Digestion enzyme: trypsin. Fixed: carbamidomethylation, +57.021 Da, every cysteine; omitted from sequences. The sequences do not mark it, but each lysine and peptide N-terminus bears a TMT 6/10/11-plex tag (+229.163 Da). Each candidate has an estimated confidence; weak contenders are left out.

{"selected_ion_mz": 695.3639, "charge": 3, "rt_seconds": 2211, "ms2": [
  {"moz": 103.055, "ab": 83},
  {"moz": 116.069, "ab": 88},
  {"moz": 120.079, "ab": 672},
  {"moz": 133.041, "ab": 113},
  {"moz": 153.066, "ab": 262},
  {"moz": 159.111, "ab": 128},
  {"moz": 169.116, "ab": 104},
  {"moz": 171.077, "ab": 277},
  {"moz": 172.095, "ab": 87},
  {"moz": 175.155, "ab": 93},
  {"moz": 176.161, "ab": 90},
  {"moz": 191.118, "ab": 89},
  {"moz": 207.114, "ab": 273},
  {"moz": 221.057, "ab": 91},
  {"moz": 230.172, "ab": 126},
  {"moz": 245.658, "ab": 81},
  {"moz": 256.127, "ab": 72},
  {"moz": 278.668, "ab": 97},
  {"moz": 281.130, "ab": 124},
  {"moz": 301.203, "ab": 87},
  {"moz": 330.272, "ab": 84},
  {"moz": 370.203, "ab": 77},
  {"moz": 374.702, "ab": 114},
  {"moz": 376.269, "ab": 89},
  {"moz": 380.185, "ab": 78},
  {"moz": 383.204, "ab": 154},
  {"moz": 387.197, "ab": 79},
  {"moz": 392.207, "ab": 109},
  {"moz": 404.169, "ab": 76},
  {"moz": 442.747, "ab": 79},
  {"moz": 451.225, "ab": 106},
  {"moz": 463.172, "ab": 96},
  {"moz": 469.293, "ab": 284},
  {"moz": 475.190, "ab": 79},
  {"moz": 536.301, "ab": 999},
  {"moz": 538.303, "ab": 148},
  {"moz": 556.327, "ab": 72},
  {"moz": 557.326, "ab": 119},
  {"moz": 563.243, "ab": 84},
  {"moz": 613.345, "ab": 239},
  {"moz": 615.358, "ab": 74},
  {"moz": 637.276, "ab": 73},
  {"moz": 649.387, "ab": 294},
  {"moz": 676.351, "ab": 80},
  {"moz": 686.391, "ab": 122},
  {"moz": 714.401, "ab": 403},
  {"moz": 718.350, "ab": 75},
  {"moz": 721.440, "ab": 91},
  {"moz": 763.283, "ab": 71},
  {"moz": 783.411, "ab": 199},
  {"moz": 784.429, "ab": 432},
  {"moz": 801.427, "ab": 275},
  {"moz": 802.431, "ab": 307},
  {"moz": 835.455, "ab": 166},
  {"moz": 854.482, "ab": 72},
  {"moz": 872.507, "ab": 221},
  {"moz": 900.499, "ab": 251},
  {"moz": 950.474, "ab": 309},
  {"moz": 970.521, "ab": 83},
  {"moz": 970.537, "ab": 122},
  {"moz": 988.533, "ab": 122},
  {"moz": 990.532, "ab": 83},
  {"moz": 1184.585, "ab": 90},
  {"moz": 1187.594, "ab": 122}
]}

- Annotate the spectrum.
  m/z 376.269: y1 +K
m/z 536.301: y2 +C
m/z 649.387: y3 +L
m/z 835.455: y5 +DA
m/z 950.474: y6 +D
m/z 1184.585: y8 +SF
m/z 301.203: b1 +A
m/z 469.293: b3 +PA
m/z 556.327: b4 +S
m/z 613.345: b5 +G
m/z 714.401: b6 +T
m/z 801.427: b7 +S
m/z 900.499: b8 +V
m/z 783.411: b7-H2O
m/z 256.127: internal PAS
m/z 120.079: imm. F
m/z 133.041: imm. C(cam)

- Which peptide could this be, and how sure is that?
  1. APASGTSVSFDDALCK	99%

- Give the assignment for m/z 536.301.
  m/z 536.301 is assigned as y2, that is, the last 2 residues (CK), charge 1+.

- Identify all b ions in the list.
  b1, b3, b4, b5, b6, b7 and b8.

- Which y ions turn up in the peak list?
  y1, y2, y3, y5, y6 and y8.